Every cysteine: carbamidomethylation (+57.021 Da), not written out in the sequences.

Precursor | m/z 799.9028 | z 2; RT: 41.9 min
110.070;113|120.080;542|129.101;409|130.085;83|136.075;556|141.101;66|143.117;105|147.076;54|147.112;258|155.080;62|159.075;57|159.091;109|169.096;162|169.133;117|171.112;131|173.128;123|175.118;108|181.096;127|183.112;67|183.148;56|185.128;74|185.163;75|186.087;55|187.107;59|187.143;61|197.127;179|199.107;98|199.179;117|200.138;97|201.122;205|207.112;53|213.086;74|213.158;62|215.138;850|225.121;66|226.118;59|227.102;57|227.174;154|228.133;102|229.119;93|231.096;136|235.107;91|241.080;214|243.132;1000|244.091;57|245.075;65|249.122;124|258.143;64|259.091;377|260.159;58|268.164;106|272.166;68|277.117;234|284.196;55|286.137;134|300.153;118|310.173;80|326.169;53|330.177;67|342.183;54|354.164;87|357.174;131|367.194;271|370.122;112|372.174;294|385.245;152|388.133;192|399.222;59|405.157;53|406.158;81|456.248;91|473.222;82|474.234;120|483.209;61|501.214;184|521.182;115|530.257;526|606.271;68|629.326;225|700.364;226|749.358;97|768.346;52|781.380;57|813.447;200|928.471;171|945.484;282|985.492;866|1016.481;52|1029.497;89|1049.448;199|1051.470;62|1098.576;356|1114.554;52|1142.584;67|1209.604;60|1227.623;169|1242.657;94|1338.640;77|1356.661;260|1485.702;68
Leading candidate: IEEELGDLAVYGYK
Probability correct: 99%
Other possibilities: none
Chemical formula: C73H111N15O25; Precursor mass error: +2.2 ppm; Share of listed intensity explained: 62%; Precursor neutral mass: 1597.791 Da; Residues the ladder does not order: none
Matched peaks: y1+ = 147.112, y2+ = 310.173, y3+ = 367.194, y4+ = 530.257, y5+ = 629.326, y6+ = 700.364, y7+ = 813.447, y8+ = 928.471, y9+ = 985.492, y10+ = 1098.576, y11+ = 1227.623, y12+ = 1356.661, y13+ = 1485.702, b2+ = 243.132, b3+ = 372.174, b4+ = 501.214, y1-H2O+ = 129.101, y1-NH3+ = 130.085, y11-H2O+ = 1209.604, y12-H2O+ = 1338.640, b2-H2O+ = 225.121, b3-H2O+ = 354.164, b4-H2O+ = 483.209, a2+ = 215.138, a4+ = 473.222, LG-CO internal = 143.117, LG internal = 171.112, LA internal = 185.128, DL-CO internal = 201.122, DL internal = 229.119, EE-CO internal = 231.096, EE-H2O internal = 241.080, EE internal = 259.091, LAV internal = 284.196, LGD internal = 286.137, ELG internal = 300.153, GDLA internal = 357.174, EEE-H2O internal = 370.122, EEE internal = 388.133, LGDL internal = 399.222, Imm-Y = 136.075

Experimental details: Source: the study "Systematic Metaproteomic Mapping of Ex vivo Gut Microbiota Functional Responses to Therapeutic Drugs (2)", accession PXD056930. Ex vivo fecal microbiota cultured with drugs; proteins trypsin-digested; label-free nanoLC-MS/MS on C18 tip column, 1 h gradient, Orbitrap Exploris 480, DDA top-15 HCD. Recorded for this sample: organism: human gut metagenome; material: feces (ex vivo cultured gut microbiota). Protease: trypsin. MS2 spectra: HCD, acquired on Orbitrap Exploris 480.